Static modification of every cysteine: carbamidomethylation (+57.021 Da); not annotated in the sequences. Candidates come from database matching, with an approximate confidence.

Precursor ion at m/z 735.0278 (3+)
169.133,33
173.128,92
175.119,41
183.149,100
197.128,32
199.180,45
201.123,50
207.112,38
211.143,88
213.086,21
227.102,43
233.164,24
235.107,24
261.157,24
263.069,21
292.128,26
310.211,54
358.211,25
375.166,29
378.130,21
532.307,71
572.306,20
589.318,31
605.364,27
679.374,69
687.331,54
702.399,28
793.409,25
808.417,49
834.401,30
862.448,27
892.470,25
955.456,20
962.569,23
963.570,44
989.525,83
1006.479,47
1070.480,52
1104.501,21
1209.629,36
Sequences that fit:
#1 SLPIVFDDFVDM[Oxidation]EFGTGAVK: 0.90
Mods: oxidation on M12 | Formula: C101H151N21O32S | Error: +2.8 ppm | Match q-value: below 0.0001 | Residues the ladder does not order: S1-L2, P3-V10, G15-K20
Annotated peaks: 173.128 a2, 201.123 b2, 310.211 internal-PIV, 378.130 internal-FDD, 532.307 y6, 572.306 internal-PIVFD, 679.374 y7, 687.331 internal-PIVFDD, 808.417 y8, 955.456 y9, 1006.479 y10-CH4SO, 1070.480 y10

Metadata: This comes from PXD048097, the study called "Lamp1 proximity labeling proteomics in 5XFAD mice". Species: Mus musculus. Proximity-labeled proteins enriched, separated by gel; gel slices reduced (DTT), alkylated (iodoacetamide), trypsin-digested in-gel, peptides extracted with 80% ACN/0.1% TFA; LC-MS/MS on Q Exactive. Experimental condition: treatment: proximity labeling with Lamp1 bait. Proteins were proteolysed with trypsin. These are HCD spectra acquired on Q Exactive.